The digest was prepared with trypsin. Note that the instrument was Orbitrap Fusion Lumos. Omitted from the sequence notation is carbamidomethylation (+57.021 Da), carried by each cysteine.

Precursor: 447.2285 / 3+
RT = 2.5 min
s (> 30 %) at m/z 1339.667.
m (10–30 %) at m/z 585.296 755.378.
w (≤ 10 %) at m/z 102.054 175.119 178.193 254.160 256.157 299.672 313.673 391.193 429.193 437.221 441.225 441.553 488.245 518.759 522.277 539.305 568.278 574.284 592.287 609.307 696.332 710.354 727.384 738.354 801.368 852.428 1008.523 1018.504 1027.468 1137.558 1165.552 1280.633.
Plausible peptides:
1. RRPESEPPSER 99%
Calculated monoisotopic mass: 1338.6640 Da
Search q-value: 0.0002
Neutral mass: 1338.664 Da
Order not fixed by the main ion series: P3-E4
Fragment assignments:
102.054	E immonium
175.119	y1+
254.160	int(RP)
313.673	b5++
391.193	y3+
441.225	precursor-H2O+++
441.553	precursor-NH3+++
488.245	y4+
518.759	b9++
522.277	b4-NH3+
539.305	b4+
568.278	y5-NH3+
574.284	b10-H2O++
585.296	y5+
592.287	y10++
609.307	b5-NH3+
696.332	y6-H2O+
727.384	a6+
738.354	b6-NH3+
755.378	b6+
801.368	y7+
852.428	b7+
1018.504	b9-H2O+
1027.468	y9+
1137.558	a10+
1165.552	b10+
1339.667	precursor+